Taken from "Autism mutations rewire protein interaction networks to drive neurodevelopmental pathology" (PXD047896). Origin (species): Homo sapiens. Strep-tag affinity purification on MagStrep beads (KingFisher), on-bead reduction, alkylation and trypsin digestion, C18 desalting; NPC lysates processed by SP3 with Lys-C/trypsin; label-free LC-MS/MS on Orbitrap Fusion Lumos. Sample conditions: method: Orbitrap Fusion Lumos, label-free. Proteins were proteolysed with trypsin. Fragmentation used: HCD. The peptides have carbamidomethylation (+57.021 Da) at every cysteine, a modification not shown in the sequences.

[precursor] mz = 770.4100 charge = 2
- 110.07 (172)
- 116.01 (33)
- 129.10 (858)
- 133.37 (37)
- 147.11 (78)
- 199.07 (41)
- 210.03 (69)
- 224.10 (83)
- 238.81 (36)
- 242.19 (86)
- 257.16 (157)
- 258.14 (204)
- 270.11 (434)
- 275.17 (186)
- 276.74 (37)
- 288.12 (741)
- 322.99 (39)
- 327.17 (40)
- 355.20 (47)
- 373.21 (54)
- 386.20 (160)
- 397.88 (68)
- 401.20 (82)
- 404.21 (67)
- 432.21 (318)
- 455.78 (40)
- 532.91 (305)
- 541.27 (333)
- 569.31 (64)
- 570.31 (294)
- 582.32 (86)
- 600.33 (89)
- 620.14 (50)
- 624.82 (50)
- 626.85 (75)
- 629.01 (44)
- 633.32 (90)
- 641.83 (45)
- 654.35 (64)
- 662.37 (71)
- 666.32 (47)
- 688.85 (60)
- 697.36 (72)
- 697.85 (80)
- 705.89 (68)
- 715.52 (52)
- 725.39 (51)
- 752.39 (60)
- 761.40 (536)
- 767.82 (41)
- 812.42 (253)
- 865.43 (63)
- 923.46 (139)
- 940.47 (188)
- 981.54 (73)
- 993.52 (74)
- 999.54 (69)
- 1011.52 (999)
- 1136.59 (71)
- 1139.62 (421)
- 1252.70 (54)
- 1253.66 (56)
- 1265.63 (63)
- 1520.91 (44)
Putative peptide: ESALKAQSALHEQK - 99%
Molecular formula: C65H110N20O23; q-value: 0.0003; Protein: CUGBP Elav-like family member 4 (CELF4, Q9BZC1); Residues: 106-119; Species: Homo sapiens; Precursor neutral mass: 1538.805 Da; Order not fixed by the main ion series: none
Fragment ions: 110.07 -> Imm-H | 129.10 -> y1-H2O | 147.11 -> y1 | 199.07 -> b2-H2O | 242.19 -> int(LK) | 257.16 -> y2-H2O | 258.14 -> y2-NH3 | 270.11 -> b3-H2O | 275.17 -> y2 | 288.12 -> b3 | 373.21 -> a4 | 386.20 -> y3-H2O | 401.20 -> b4 | 404.21 -> y3 | 541.27 -> y4 | 570.31 -> y10 2+ | 582.32 -> b6-H2O | 600.33 -> b6 | 624.82 -> b12-NH3 2+ | 626.85 -> y11 2+ | 633.32 -> b12 2+ | 654.35 -> y5 | 662.37 -> y12 2+ | 688.85 -> b13-NH3 2+ | 697.36 -> b13 2+ | 705.89 -> y13 2+ | 725.39 -> y6 | 761.40 -> precursor-H2O 2+ | 812.42 -> y7 | 923.46 -> y8-NH3 | 940.47 -> y8 | 981.54 -> b10-H2O | 993.52 -> y9-H2O | 999.54 -> b10 | 1011.52 -> y9 | 1136.59 -> b11 | 1139.62 -> y10 | 1252.70 -> y11 | 1265.63 -> b12